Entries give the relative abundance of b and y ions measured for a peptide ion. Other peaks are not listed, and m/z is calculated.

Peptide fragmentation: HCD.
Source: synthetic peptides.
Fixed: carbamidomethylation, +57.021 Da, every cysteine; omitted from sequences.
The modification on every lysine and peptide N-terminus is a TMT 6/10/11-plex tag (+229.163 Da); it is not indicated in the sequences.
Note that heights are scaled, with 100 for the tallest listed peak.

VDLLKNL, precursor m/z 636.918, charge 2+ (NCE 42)
132.10(4) <y1+>
329.24(26) <b1+>
444.27(100) <b2+>
514.35(21) <b5++>
557.35(53) <b3+>
571.37(14) <b6++>
603.40(32) <y3+>
670.43(36) <b4+>
716.49(21) <y4+>
829.57(24) <y5+>
944.60(20) <y6+>

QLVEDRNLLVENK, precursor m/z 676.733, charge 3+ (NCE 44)
358.23(100) <b1+>
376.28(43) <y1+>
471.31(67) <b2+>
485.78(19) <b6++>
490.32(45) <y2+>
542.80(13) <b7++>
570.38(50) <b3+>
599.34(16) <b8++>
607.87(19) <y8++>
619.36(49) <y3+>
655.89(11) <b9++>
665.39(10) <y9++>
699.42(26) <b4+>
705.42(6) <b10++>
718.43(34) <y4+>
729.91(2) <y10++>
769.94(8) <b11++>
779.44(5) <y11++>
814.45(27) <b5+>
826.96(2) <b12++>
831.51(19) <y5+>
835.99(8) <y12++>
944.60(6) <y6+>
1058.64(8) <y7+>
1084.59(2) <b7+>
1197.68(2) <b8+>
1310.76(2) <b9+>

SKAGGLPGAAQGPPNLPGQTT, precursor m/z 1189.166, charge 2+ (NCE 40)
120.07(4) <y1+>
221.11(4) <y2+>
317.20(4) <b1+>
503.25(38) <y5+>
616.33(8) <y6+>
634.89(28) <b10++>
674.46(23) <b2+>
698.92(27) <b11++>
727.43(38) <b12++>
745.50(20) <b3+>
775.96(2) <b13++>
802.52(16) <b4+>
827.43(3) <y8+>
859.54(71) <b5+>
881.50(5) <b15++>
924.48(12) <y9+>
972.62(100) <b6+>
1069.68(3) <b7+>
1126.70(21) <b8+>
1197.74(37) <b9+>
1268.77(27) <b10+>
1396.83(24) <b11+>
1453.85(16) <b12+>
1762.00(2) <b15+>

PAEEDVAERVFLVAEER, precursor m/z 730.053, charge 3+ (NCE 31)
175.12(26) <y1+>
304.16(52) <y2+>
398.26(2) <b2+>
433.20(1) <y3+>
504.24(4) <y4+>
527.30(6) <b3+>
559.82(13) <y9++>
603.31(5) <y5+>
613.81(10) <b9++>
624.34(1) <y10++>
656.35(5) <b4+>
659.86(2) <y11++>
709.39(100) <y12++>
716.39(10) <y6+>
736.88(5) <b11++>
766.91(8) <y13++>
771.37(54) <b5+>
793.42(15) <b12++>
831.43(8) <y14++>
842.96(19) <b13++>
863.46(10) <y7+>
870.44(7) <b6+>
878.48(15) <b14++>
895.95(2) <y15++>
931.47(4) <y16++>
941.48(5) <b7+>
943.00(72) <b15++>
962.53(9) <y8+>
1007.52(29) <b16++>
1070.52(6) <b8+>

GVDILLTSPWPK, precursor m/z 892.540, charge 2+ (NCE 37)
287.19(6) <b1+>
376.28(7) <y1+>
386.26(8) <b2+>
473.33(100) <y2+>
501.29(59) <b3+>
614.37(29) <b4+>
659.41(6) <y3+>
727.46(38) <b5+>
756.46(25) <y4+>
840.54(23) <b6+>
843.49(11) <y5+>
941.59(11) <b7+>
944.54(10) <y6+>
1028.62(9) <b8+>
1057.62(6) <y7+>
1170.71(4) <y8+>
1283.79(6) <y9+>
1311.75(4) <b10+>